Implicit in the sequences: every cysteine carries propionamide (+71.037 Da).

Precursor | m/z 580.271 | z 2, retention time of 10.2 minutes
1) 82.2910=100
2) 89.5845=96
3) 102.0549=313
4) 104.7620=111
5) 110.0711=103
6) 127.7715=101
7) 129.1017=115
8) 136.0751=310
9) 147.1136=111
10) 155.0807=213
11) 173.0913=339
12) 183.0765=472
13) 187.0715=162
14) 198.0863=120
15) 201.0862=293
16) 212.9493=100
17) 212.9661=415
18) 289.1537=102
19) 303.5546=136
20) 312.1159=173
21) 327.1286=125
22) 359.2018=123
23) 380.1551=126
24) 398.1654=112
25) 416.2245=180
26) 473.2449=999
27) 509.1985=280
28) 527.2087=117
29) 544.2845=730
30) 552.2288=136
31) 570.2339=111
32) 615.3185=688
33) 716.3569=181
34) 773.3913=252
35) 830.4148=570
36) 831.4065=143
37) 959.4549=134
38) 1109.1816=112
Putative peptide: EAEGGTAAGGPSR
Estimated probability: 0.99
Chemical formula: C45H74N16O20 | Matched intensity: 66% | Bond coverage: 9 of 12 | Protein match: Vacuolar protein sorting-associated protein 18 homolog (VPS18, A6QR33) | Precursor neutral mass: 1158.527 Da | Order taken from the database: E1-A2, P11-R13
Assignments:
359.2018	y3
416.2245	y4
473.2449	y5
544.2845	y6
615.3185	y7
716.3569	y8
773.3913	y9
830.4148	y10
959.4549	y11
201.0862	b2
183.0765	b2-H2O
312.1159	b3-H2O
527.2087	b6-H2O
102.0549	a1
173.0913	a2
155.0807	int. GP
187.0715	int. EG

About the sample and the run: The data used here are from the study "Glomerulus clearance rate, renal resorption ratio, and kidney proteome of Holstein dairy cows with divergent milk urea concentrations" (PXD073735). The sample derives from Bos taurus. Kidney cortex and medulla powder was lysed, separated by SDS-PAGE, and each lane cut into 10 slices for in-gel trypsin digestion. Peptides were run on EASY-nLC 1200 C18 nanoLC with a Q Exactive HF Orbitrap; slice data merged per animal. Experimental condition: strain: German Holstein; material: kidney cortex and medulla; medium: total mixed ration, 15% crude protein. The digesting enzyme was trypsin. The experiment used Q Exactive HF as its mass spectrometer.